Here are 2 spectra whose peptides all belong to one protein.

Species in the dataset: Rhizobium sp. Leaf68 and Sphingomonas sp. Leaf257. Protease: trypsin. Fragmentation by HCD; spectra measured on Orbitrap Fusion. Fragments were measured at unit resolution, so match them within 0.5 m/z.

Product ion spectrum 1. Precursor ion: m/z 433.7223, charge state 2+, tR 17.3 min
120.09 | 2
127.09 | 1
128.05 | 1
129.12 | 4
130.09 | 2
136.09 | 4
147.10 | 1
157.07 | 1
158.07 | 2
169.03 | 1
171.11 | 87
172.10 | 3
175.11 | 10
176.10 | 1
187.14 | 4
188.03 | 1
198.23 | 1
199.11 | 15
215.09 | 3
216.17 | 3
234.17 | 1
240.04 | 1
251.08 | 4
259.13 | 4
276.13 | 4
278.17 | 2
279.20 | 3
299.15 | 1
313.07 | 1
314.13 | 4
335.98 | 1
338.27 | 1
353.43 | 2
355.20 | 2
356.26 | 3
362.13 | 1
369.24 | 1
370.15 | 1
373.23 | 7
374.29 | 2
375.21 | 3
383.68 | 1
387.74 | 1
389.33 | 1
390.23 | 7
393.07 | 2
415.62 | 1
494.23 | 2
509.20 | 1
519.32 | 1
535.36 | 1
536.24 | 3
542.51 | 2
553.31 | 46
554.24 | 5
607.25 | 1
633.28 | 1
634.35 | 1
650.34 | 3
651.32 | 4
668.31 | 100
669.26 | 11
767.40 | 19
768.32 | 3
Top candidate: VVDYNTR (confidence 99%)
Fragment annotation:
120.09 | 2 (n/a)
127.09 | 1 (n/a)
128.05 | 1 (n/a)
129.12 | 4 (n/a)
130.09 | 2 (n/a)
136.09 | 4 (Y immonium)
147.10 | 1 (n/a)
157.07 | 1 (n/a)
158.07 | 2 (y1-NH3+)
169.03 | 1 (n/a)
171.11 | 87 (a2+)
172.10 | 3 (n/a)
175.11 | 10 (y1+)
176.10 | 1 (n/a)
187.14 | 4 (n/a)
188.03 | 1 (n/a)
198.23 | 1 (n/a)
199.11 | 15 (b2+)
215.09 | 3 (n/a)
216.17 | 3 (n/a)
234.17 | 1 (n/a)
240.04 | 1 (n/a)
251.08 | 4 (n/a)
259.13 | 4 (y2-NH3+)
276.13 | 4 (y2+)
278.17 | 2 (n/a)
279.20 | 3 (n/a)
299.15 | 1 (n/a)
313.07 | 1 (n/a)
314.13 | 4 (b3+)
335.98 | 1 (n/a)
338.27 | 1 (n/a)
353.43 | 2 (n/a)
355.20 | 2 (n/a)
356.26 | 3 (n/a)
362.13 | 1 (n/a)
369.24 | 1 (n/a)
370.15 | 1 (n/a)
373.23 | 7 (y3-NH3+)
374.29 | 2 (y3-NH3+ M+1)
375.21 | 3 (n/a)
383.68 | 1 (n/a)
387.74 | 1 (n/a)
389.33 | 1 (n/a)
390.23 | 7 (y3+)
393.07 | 2 (n/a)
415.62 | 1 (n/a)
494.23 | 2 (n/a)
509.20 | 1 (n/a)
519.32 | 1 (n/a)
535.36 | 1 (n/a)
536.24 | 3 (y4-NH3+)
542.51 | 2 (n/a)
553.31 | 46 (y4+)
554.24 | 5 (y4+ M+1)
607.25 | 1 (n/a)
633.28 | 1 (n/a)
634.35 | 1 (n/a)
650.34 | 3 (y5-H2O+)
651.32 | 4 (y5-NH3+)
668.31 | 100 (y5+)
669.26 | 11 (y5+ M+1)
767.40 | 19 (y6+)
768.32 | 3 (y6+ M+1)

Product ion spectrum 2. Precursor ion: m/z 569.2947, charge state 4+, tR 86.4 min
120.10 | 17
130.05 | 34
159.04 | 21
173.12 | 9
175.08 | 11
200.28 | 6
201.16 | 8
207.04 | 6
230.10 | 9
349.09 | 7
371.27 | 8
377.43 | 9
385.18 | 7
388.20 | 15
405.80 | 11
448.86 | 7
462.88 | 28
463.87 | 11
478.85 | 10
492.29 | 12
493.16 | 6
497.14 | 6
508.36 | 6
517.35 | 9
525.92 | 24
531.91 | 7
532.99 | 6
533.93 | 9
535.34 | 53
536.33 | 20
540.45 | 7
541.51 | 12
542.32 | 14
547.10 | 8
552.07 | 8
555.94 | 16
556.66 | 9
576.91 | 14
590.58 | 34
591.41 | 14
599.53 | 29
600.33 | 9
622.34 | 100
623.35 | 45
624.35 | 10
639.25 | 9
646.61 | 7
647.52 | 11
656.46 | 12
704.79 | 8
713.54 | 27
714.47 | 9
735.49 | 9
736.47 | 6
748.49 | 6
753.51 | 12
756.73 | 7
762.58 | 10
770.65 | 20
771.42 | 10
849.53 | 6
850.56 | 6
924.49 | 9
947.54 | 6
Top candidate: HRVVFNGNWSLDNLSFNVR (confidence 99%)
Fragment annotation:
120.10 | 17 (F immonium)
130.05 | 34 (n/a)
159.04 | 21 (W immonium)
173.12 | 9 (n/a)
175.08 | 11 (y1+)
200.28 | 6 (n/a)
201.16 | 8 (n/a)
207.04 | 6 (n/a)
230.10 | 9 (n/a)
349.09 | 7 (n/a)
371.27 | 8 (n/a)
377.43 | 9 (b6++)
385.18 | 7 (n/a)
388.20 | 15 (y3+)
405.80 | 11 (b7++)
448.86 | 7 (n/a)
462.88 | 28 (b8++)
463.87 | 11 (n/a)
478.85 | 10 (n/a)
492.29 | 12 (b4+)
493.16 | 6 (n/a)
497.14 | 6 (n/a)
508.36 | 6 (n/a)
517.35 | 9 (n/a)
525.92 | 24 (n/a)
531.91 | 7 (n/a)
532.99 | 6 (n/a)
533.93 | 9 (n/a)
535.34 | 53 (y4+)
536.33 | 20 (y4+ M+1)
540.45 | 7 (n/a)
541.51 | 12 (n/a)
542.32 | 14 (n/a)
547.10 | 8 (n/a)
552.07 | 8 (n/a)
555.94 | 16 (b9++)
556.66 | 9 (n/a)
576.91 | 14 (n/a)
590.58 | 34 (b10-H2O++)
591.41 | 14 (n/a)
599.53 | 29 (b10++)
600.33 | 9 (n/a)
622.34 | 100 (y5+)
623.35 | 45 (y5+ M+1)
624.35 | 10 (n/a)
639.25 | 9 (b5+)
646.61 | 7 (n/a)
647.52 | 11 (n/a)
656.46 | 12 (n/a)
704.79 | 8 (n/a)
713.54 | 27 (b12++)
714.47 | 9 (n/a)
735.49 | 9 (y6+)
736.47 | 6 (n/a)
748.49 | 6 (n/a)
753.51 | 12 (b6+)
756.73 | 7 (n/a)
762.58 | 10 (n/a)
770.65 | 20 (b13++)
771.42 | 10 (n/a)
849.53 | 6 (y7+)
850.56 | 6 (n/a)
924.49 | 9 (b8+)
947.54 | 6 (y8-NH3+)

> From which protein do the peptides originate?
TonB-dependent receptor (HKX05_19900, A0A7Y7QYJ5, Sphingomonas sanguinis).

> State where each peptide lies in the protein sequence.
VVDYNTR (754-760), HRVVFNGNWSLDNLSFNVR (777-795).

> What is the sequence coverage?
A total of 26 of 897 residues (3%).